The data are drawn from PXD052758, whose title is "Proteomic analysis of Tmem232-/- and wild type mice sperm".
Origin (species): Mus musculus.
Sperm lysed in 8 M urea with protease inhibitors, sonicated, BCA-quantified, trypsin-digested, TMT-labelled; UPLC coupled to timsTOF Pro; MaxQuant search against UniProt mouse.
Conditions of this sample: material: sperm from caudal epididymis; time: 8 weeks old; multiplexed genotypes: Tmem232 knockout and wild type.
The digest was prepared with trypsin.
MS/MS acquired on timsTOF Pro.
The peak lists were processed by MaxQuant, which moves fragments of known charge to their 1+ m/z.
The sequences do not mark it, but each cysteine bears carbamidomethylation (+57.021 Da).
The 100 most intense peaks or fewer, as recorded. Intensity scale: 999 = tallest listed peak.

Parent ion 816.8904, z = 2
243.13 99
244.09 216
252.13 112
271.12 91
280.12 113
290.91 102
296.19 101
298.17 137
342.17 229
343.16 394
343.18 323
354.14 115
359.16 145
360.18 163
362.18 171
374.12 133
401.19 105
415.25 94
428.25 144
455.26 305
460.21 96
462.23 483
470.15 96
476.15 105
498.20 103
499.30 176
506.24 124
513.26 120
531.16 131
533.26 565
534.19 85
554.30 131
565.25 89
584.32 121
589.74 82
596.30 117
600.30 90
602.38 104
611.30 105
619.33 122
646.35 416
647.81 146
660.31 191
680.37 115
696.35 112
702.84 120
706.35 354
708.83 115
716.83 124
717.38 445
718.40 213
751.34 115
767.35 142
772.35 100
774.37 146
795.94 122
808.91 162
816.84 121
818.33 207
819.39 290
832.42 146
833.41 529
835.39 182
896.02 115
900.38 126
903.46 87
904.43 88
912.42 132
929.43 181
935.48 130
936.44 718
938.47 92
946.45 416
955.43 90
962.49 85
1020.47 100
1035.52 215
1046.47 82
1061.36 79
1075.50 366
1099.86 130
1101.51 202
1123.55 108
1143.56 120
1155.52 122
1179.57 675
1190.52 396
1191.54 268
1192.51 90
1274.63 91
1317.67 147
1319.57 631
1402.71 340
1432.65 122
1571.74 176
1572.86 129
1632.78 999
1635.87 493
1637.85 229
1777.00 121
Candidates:
#1 VTLEDENDALATADR | 0.99
Error: +1.5 ppm; Intensity explained: 25%; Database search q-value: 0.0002; Measured neutral mass: 1631.766 Da; Stretches of unproven order: T12-R15
Identified fragments: 296.19 b3-H2O, 343.18 y3-H2O, 359.16 internal ATAD, 462.23 y4, 533.26 y5, 646.35 y6, 716.83 y13++, 717.38 y7, 767.35 y14++, 832.42 y8, 929.43 y9-NH3, 946.45 y9, 1075.50 y10, 1190.52 y11, 1319.57 y12, 1432.65 y13